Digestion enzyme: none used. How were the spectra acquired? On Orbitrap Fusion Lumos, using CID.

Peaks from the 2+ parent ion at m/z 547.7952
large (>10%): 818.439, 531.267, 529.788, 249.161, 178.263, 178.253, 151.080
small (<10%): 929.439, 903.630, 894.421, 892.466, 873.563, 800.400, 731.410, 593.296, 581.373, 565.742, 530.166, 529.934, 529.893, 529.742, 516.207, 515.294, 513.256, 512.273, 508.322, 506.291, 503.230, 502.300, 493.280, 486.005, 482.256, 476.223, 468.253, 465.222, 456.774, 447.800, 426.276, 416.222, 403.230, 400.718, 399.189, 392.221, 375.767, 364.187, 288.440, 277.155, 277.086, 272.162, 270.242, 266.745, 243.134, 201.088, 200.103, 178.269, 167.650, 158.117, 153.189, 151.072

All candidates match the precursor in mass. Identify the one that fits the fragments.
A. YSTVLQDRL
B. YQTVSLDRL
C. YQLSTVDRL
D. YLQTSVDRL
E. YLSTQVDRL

It is E, YLSTQVDRL. b and y ion matches: 2 for A, 2 for B, 4 for C, 6 for D and 8 for E.

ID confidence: firm
Identified fragments:
818.44 y7
249.16 a2
277.16 b2
502.30 y4
482.26 b8²⁺
400.72 y7-H2O²⁺
731.41 y6
403.23 y3
593.30 b5
364.19 b3